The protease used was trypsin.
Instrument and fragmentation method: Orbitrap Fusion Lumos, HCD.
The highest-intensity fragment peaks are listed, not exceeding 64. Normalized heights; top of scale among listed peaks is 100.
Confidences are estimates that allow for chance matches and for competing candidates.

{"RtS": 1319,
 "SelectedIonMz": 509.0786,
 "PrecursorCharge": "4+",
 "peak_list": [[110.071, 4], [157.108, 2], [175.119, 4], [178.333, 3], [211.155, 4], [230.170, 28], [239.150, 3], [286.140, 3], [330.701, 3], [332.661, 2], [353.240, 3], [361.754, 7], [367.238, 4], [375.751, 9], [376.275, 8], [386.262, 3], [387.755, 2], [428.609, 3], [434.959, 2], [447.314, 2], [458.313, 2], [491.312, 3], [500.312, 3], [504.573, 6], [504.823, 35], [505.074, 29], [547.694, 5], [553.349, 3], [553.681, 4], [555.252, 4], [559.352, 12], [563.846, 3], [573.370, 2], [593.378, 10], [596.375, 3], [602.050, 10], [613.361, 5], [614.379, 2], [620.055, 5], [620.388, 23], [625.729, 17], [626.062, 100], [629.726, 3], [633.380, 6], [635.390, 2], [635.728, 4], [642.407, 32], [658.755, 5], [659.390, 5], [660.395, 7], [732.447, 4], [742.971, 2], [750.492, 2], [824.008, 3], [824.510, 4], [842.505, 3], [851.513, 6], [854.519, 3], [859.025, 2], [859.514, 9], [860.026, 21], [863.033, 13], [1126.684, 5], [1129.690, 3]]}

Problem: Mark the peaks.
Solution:
504.823  prec-NH3(4+)
642.407  y7(2+)
505.074  prec-NH3(4+) isotope
230.170  whole tag
593.378  y9(3+)
375.751  b4(2+)
376.275  y1
633.380  y3
504.573  prec-H2O(4+)
547.694  y8(3+)
367.238  b4-NH3(2+)
110.071  immonium H
732.447  y4
553.681  b10(3+) isotope
428.609  y7(3+)
239.150  b2-NH3
553.349  b10(3+)
750.492  b4

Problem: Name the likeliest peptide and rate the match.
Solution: RVHK[TMT6plex]PPK[TMT6plex]VQEK[TMT6plex] (confidence 99%)

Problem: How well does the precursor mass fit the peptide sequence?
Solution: That is an error of -1.2 ppm, since the calculated m/z is 509.0792.